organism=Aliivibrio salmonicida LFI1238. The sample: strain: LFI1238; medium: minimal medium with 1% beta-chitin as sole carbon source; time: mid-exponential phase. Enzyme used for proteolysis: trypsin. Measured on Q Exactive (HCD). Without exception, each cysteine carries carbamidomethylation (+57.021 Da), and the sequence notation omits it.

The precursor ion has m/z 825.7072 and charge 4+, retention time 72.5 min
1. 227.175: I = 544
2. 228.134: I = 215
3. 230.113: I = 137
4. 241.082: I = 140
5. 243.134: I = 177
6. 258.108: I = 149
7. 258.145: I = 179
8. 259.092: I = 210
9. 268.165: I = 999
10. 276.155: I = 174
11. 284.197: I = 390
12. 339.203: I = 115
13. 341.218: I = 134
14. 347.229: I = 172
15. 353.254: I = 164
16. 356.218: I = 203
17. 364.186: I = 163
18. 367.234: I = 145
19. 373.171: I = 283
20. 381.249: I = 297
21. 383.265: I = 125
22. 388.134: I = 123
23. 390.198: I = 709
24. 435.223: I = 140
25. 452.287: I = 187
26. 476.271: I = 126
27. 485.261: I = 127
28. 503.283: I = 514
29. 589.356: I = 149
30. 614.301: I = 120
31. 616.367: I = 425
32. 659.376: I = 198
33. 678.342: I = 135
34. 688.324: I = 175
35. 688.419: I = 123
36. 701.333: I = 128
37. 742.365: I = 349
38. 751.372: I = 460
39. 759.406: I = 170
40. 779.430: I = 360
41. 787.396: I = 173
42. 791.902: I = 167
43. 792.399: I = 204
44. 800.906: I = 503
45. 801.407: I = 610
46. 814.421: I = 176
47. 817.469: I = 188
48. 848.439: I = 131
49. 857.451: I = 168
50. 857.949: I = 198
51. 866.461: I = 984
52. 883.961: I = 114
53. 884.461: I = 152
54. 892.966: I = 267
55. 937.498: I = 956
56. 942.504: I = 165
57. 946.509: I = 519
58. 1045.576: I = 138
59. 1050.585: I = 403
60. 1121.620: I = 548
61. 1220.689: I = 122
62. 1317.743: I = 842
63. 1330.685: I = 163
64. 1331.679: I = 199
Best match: LIEEESLKDNTTQVLAVVPVAIASYLLNEK (prob. 99%)
PTMs: none
Chemical formula: C148H247N35O49
Calculated monoisotopic mass: 3298.7912 Da
Error: +2.6 ppm
Intensity explained: 83%
Source protein: Ribonuclease E (rne, B6EIZ2)
Species: Aliivibrio salmonicida
Measured neutral mass: 3298.800 Da
Residues whose order the peaks leave open: K8-Q13, E29-K30
Peaks accounted for: 276.16 is y2, 390.20 is y3, 503.28 is y4, 616.37 is y5, 779.43 is y6, 866.46 is y7, 937.50 is y8, 1050.59 is y9, 1121.62 is y10, 1220.69 is y11, 1317.74 is y12, 659.38 is y12^2, 227.18 is b2, 356.22 is b3, 485.26 is b4, 614.30 is b5, 701.33 is b6, 814.42 is b7, 751.37 is b13^2, 800.91 is b14^2, 857.45 is b15^2, 892.97 is b16^2, 258.15 is y2-18, 373.17 is y3-17, 678.34 is b12-18^2, 742.37 is b13-18^2, 791.90 is b14-18^2, 792.40 is b14-17^2, 883.96 is b16-18^2, 884.46 is b16-17^2, 228.13 is internal-QV, 230.11 is internal-TQ, 241.08 is internal-EE-18, 243.13 is internal-IE, 259.09 is internal-EE, 268.17 is internal-PVA, 284.20 is internal-VLA, 341.22 is internal-QVL, 364.19 is internal-SYL, 367.23 is internal-AVVP, 381.25 is internal-PVAI, 383.27 is internal-VLAV, 388.13 is internal-EEE, 435.22 is internal-IASY, 452.29 is internal-PVAIA, 801.41 is b14^2 iso1, 857.95 is b15^2 iso1